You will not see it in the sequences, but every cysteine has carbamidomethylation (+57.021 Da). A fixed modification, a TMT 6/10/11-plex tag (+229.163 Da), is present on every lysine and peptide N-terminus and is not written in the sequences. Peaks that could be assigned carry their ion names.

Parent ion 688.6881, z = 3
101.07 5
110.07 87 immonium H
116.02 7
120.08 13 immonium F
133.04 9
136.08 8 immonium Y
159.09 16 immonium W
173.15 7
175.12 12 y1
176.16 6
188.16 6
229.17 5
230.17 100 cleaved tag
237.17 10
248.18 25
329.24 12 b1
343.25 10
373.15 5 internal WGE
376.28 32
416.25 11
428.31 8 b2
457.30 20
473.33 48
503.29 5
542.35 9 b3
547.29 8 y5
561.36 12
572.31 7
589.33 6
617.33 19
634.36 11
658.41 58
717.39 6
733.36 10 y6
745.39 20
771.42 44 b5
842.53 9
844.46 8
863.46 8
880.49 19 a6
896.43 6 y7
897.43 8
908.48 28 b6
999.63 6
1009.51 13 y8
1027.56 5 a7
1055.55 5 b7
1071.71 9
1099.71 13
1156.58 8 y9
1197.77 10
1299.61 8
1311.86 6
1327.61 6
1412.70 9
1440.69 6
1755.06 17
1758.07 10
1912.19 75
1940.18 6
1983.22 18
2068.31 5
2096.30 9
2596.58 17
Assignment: VVNNDHFLYWGEVSR - 99%
PTMs: only the fixed ones
Formula: C92[13C]4H139N24[15N]O26
Theoretical neutral mass: 2063.0428 Da
Precursor error: -0.1 ppm
Bond coverage: 10 of 14
Source protein: Rho GTPase-activating protein 35 (ARHGAP35, Q9NRY4)
Residues: 67-81
Protein's organism: Homo sapiens
Measured neutral mass: 2063.042 Da
Stretches of unproven order: N4-D5, G11-S14

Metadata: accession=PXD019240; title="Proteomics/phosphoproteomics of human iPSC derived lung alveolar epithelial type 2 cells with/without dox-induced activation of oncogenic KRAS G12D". Sampled organism(s): Homo sapiens. Sample details: strain: iPSC line with NKX2-1 GFP and SFTPC tdTomato reporters; material: iPSC-derived alveolar epithelial type 2 cells; genotype: doxycycline-inducible KRAS G12D in AAVS1; extract: whole proteome; tmt mix: doxycycline vs vehicle. Digestion: trypsin. Instrument = Q Exactive HF-X. Peaks come from MaxQuant's processed lists, in which most multiply charged fragments are given as 1+.